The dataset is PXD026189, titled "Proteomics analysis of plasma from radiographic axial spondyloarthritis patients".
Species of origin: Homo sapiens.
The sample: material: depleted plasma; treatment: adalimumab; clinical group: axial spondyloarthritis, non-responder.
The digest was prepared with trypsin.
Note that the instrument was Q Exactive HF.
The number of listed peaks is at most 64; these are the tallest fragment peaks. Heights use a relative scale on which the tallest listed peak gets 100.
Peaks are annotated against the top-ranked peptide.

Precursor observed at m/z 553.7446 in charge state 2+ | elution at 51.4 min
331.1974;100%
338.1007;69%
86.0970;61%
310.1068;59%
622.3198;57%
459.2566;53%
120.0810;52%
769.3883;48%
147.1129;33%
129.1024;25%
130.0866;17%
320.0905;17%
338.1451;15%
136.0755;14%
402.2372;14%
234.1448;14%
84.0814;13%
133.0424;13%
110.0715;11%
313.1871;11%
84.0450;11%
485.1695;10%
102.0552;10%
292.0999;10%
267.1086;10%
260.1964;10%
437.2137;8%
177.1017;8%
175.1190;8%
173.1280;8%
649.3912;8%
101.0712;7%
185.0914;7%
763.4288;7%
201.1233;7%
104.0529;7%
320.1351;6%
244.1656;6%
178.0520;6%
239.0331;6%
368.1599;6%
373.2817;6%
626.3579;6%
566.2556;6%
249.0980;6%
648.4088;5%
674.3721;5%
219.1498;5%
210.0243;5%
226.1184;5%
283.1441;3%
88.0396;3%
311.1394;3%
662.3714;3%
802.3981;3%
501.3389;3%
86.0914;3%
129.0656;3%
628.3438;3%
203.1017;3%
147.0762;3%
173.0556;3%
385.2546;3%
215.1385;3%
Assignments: K-NH3 immonium 84.0814; int GA-CO 101.0712; F immonium 120.0810; int GA 129.0656; y1-H2O 129.1024; y1-NH3 130.0866; Y immonium 136.0755; y1 147.1129; int PS 185.0914; int GAP 226.1184; y2 234.1448; b2 239.0331; int FY-CO 283.1441; a3 310.1068; int FY 311.1394; y3-H2O 313.1871; b3-H2O 320.0905; y3 331.1974; b3 338.1007; int FYG 368.1599; y4 402.2372; y5 459.2566; b4 485.1695; y6 622.3198; y7 769.3883
Suggested sequence: C[Trioxidation]SVFYGAPSK
Est. probability: 85%
Molecular formula: C48H71N11O17S
Bond coverage: 8 of 9
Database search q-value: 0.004
Precursor neutral mass: 1105.475 Da